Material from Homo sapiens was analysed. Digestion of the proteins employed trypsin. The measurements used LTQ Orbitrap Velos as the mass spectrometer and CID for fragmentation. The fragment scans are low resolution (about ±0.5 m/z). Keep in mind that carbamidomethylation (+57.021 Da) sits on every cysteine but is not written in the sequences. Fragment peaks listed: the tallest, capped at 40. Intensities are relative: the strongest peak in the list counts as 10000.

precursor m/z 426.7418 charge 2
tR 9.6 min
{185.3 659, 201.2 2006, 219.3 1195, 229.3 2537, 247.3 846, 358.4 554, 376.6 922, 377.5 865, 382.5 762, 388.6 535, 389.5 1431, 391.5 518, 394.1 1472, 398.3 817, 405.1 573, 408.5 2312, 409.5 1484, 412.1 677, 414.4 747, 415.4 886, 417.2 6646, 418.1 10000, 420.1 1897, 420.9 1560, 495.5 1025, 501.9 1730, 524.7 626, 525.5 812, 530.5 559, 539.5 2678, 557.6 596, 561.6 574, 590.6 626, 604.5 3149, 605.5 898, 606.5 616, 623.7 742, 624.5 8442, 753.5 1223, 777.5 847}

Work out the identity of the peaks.
a2: 201.2
b2: 229.3
b3: 358.4
y4: 382.5
precursor-H2O++: 418.1
y5: 495.5
y6: 624.5
y7: 753.5

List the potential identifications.
VEEIAASK[+6.0201]
Probability correct: 0.95